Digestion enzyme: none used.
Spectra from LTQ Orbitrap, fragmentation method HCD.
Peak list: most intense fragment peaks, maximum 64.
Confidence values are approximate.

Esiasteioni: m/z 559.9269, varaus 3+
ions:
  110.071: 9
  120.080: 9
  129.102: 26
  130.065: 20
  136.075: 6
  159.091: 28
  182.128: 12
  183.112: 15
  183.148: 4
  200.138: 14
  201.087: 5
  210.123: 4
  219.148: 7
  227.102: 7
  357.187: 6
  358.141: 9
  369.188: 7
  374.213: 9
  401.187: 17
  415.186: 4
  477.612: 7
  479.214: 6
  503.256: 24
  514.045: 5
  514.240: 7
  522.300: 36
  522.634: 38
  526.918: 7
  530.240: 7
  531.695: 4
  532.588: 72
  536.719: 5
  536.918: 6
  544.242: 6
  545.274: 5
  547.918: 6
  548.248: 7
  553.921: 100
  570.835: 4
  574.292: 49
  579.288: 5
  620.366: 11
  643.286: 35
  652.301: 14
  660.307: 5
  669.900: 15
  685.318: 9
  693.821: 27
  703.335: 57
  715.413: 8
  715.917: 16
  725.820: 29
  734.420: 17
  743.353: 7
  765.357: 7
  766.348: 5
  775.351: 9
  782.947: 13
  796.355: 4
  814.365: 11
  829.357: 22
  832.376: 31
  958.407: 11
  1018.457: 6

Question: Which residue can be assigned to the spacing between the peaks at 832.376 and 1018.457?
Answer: The gap equals 186.081 and corresponds to tryptophan (W), which has a residue mass of 186.079.

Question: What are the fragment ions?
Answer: y3 374.213; y4 503.256; y5 574.292; y6 703.335; y7 832.376; y8 1018.457; y10++ 652.301; y11++ 725.820; y12++ 775.351; b5 660.307; y2-NH3 201.087; y3-NH3 357.187; y6-H2O 685.318; y7-H2O 814.365; y11-CH4SO++ 693.821; y12-CH4SO++ 743.353; y12-H2O++ 766.348; b2-H2O 210.123; b3-NH3 358.141; b4-NH3 514.240; b5-NH3 643.286; b6-NH3 829.357; b6-NH3++ 415.186; b7-NH3 958.407; b7-H2O++ 479.214; a2 200.138; parent-H2O+++ 553.921; imm. W 159.091

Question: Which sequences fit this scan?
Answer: QVM[+15.9949]REWEEAERQA - 99%

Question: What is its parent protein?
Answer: Amyloid-beta precursor protein (APP, P05067), residues 408 to 420.

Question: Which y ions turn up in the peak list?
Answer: y3, y4, y5, y6, y7, y8, y10, y11 and y12.

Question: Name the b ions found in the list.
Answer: b5.

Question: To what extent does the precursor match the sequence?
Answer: Expected m/z 559.9265; deviation +0.7 ppm.